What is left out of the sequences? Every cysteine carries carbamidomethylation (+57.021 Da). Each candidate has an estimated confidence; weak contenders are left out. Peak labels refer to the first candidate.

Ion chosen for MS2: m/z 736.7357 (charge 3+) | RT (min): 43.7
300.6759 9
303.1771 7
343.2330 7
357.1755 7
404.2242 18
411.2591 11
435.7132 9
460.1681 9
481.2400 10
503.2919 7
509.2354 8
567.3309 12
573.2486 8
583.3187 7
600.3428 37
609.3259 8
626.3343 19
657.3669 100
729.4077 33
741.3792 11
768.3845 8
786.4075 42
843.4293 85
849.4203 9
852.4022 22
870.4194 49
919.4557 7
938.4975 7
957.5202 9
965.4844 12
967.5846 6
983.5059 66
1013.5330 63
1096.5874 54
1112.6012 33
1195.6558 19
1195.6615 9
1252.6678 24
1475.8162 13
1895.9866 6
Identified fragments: 300.6759 y5++; 303.1771 y2+; 357.1755 internal NEI; 404.2242 y3+; 411.2591 b4+; 460.1681 internal SENE; 503.2919 y4+; 583.3187 y5-NH3+; 600.3428 y5+; 609.3259 b6-H2O+; 657.3669 y6+; 741.3792 b7+; 786.4075 y7+; 843.4293 y8+; 852.4022 b8-H2O+; 870.4194 b8+; 938.4975 y9-H2O+; 965.4844 b9-H2O+; 983.5059 b9+; 1013.5330 y10+; 1096.5874 b10+; 1112.6012 y11+; 1195.6558 b11+; 1252.6678 b12+
First choice: PLSISENEILVGLGEGPVTQR, confident, 99%
Calculated mass: 2207.1798 Da
Precursor mass error: +2.5 ppm
Explained intensity: 80%
Bonds covered: 14 of 20
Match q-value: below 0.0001
Protein match: HerA helicase-related ATPase (CCNA_00088, A0A0H3C2P9)
Protein positions: 2-22
Protein's organism: Caulobacter vibrioides
Residues the ladder does not order: P1-I4, S5-N7, Q20-R21

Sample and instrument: The biological source of the sample is Caulobacter vibrioides NA1000. Recorded for this sample: strain: NA1000; material: whole cells. Proteins were cut into peptides with trypsin. For these measurements the instrument was timsTOF Pro.